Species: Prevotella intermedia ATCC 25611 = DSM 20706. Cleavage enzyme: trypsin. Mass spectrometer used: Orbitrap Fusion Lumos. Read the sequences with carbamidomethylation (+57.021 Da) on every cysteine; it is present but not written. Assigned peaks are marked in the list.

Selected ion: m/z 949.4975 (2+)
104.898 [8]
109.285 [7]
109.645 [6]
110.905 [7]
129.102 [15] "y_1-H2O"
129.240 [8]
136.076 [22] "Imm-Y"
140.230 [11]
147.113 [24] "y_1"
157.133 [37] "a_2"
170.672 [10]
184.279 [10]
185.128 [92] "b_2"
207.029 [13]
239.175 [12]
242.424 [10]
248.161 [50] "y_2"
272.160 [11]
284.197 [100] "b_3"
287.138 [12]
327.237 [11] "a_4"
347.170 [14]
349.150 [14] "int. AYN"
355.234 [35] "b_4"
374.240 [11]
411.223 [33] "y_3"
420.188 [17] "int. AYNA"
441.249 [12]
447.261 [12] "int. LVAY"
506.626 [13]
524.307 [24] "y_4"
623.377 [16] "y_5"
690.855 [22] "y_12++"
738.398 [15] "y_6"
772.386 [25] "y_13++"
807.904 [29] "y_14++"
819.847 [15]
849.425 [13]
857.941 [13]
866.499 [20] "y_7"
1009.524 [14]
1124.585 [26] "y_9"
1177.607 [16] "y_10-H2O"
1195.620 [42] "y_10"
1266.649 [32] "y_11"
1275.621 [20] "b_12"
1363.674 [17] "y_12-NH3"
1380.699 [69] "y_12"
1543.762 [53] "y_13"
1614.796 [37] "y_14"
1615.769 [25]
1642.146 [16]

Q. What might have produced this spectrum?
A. ALVAYNAAEEKDVLYTK
How sure: high

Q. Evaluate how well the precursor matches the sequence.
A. Expected m/z 949.4989; deviation -1.5 ppm.

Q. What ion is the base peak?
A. m/z 284.197 is b_3: the first 3 residues (ALV), charge 1+.